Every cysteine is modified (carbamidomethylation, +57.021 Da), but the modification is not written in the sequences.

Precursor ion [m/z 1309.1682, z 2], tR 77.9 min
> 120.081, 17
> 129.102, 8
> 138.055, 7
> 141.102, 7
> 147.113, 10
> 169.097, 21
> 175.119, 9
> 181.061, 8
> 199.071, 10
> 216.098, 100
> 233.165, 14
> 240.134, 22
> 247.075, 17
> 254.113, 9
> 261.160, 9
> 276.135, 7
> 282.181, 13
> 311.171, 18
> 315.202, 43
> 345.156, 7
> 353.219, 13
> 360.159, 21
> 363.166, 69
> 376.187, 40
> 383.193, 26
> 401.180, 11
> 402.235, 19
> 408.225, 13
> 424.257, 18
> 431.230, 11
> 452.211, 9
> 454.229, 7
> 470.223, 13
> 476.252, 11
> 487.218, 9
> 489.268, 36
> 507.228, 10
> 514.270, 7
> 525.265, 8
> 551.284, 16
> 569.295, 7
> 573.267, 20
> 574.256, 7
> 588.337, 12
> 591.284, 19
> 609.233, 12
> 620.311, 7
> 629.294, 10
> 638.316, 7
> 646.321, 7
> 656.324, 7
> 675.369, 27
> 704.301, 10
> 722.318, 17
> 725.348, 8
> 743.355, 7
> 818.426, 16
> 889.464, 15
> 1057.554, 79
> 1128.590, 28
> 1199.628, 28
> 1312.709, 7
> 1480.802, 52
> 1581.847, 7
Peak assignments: {"y1 +K": 147.113, "y3 +PA": 315.202, "y4 +S": 402.235, "y5 +S": 489.268, "y6 +V": 588.337, "y7 +S": 675.369, "y8 +E(+14.02)": 818.426, "y9 +A": 889.464, "y11 +PA": 1057.554, "y12 +A": 1128.590, "y13 +A": 1199.628, "y14 +I": 1312.709, "y16 +PA": 1480.802, "y17 +T": 1581.847, "b2 +SQ": 216.098, "b3 +F": 363.166, "b4 +I": 476.252, "b6 +DM": 722.318, "y1-18": 129.102, "b2-17": 199.071, "b3-18": 345.156, "b5-18": 573.267, "b5-17": 574.256, "internal-PA-28": 141.102, "internal-PA": 169.097, "internal-FI-28": 233.165, "internal-AAP": 240.134, "internal-DM": 247.075, "internal-FI": 261.160, "internal-QF": 276.135, "internal-PAI": 282.181, "internal-AAPA": 311.171, "internal-PAIA": 353.219, "internal-IDM": 360.159, "internal-FID": 376.187, "internal-PAAE(+14.02)": 383.193, "internal-PAIAA": 424.257, "internal-PAAE(+14.02)S": 470.223, "internal-FIDM": 507.228, "internal-PAAE(+14.02)SV": 569.295, "imm(F)": 120.081}
Best candidate: SQFIDMLNSTPAIAAPAAE(+14.02)SVSSPAK
Probability correct: 90%
Next best: n/a
Modified residues: methylation on E19; Formula: C114H185N29O39S; Mass error: +4.3 ppm; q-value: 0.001; Protein: Cytoplasmic filament protein A (cfpA, Q73PF7); Location: 624-649; Measured neutral mass: 2616.322 Da

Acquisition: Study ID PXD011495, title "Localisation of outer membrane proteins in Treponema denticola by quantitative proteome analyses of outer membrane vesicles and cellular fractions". Sample origin: Treponema denticola ATCC 35405. Recorded for this sample: strain: ATCC 35405. The protease used was trypsin. The measurements used Q Exactive as the mass spectrometer and HCD for fragmentation.